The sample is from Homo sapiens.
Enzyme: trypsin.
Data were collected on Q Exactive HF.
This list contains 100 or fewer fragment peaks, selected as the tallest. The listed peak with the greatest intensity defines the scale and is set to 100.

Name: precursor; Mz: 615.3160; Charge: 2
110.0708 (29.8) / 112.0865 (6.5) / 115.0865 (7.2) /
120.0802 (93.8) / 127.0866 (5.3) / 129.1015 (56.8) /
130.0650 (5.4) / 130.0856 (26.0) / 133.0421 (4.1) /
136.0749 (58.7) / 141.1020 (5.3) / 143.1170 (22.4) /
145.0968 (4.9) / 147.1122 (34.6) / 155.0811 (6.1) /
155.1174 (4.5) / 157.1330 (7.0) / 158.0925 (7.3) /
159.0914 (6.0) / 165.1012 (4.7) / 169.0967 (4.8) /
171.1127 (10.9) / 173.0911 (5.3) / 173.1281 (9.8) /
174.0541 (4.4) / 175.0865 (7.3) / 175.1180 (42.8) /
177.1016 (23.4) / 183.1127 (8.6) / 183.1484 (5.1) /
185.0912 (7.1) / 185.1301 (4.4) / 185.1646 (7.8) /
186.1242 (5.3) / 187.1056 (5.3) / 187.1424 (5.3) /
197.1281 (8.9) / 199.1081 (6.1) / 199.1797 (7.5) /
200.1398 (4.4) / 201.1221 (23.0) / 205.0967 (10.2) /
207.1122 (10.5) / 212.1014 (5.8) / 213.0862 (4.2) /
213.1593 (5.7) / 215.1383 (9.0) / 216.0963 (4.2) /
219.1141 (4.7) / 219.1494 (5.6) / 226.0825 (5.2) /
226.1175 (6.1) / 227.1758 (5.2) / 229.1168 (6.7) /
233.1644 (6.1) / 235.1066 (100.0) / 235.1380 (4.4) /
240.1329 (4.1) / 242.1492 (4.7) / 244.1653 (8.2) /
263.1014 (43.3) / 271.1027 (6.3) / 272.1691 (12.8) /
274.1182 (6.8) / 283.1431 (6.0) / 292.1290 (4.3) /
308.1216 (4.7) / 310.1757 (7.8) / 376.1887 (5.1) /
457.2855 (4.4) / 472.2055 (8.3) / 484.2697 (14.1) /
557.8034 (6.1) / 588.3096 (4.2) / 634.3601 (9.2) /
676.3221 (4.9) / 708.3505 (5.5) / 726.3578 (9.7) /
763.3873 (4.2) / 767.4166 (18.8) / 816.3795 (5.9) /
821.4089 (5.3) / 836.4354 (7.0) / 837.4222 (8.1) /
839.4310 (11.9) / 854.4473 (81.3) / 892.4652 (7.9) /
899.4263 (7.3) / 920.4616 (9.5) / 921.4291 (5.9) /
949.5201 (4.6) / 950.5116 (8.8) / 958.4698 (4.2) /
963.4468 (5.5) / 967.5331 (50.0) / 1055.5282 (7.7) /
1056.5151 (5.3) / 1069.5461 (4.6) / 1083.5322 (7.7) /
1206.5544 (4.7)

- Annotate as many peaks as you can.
  147.1122 -> y1 +K, 310.1757 -> y2 +Y, 767.4166 -> y6, 854.4473 -> y7 +S, 967.5331 -> y8 +L, 484.2697 -> y8^2, 557.8034 -> y9^2 +F, 263.1014 -> b2 +DF, 376.1887 -> b3 +L, 920.4616 -> b8, 129.1015 -> y1-H2O, 130.0856 -> y1-NH3, 836.4354 -> y7-H2O, 837.4222 -> y7-NH3, 949.5201 -> y8-H2O, 950.5116 -> y8-NH3, 235.1066 -> a2, 892.4652 -> a8, 173.1281 -> int LS-CO, 183.1127 -> int LS-H2O, 201.1221 -> int LS, 112.0865 -> imm R-NH3, 120.0802 -> imm F, 136.0749 -> imm Y

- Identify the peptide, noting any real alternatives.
  1. DFLSGRPFYK (prob. 99%)

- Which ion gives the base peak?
  m/z 235.1066 = a2; the first 2 residues (DF), charge 1+, minus CO.

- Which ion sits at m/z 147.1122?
  m/z 147.1122 is identified as y1, representing the last residue (K), charge 1+.

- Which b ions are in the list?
  b2, b3 and b8.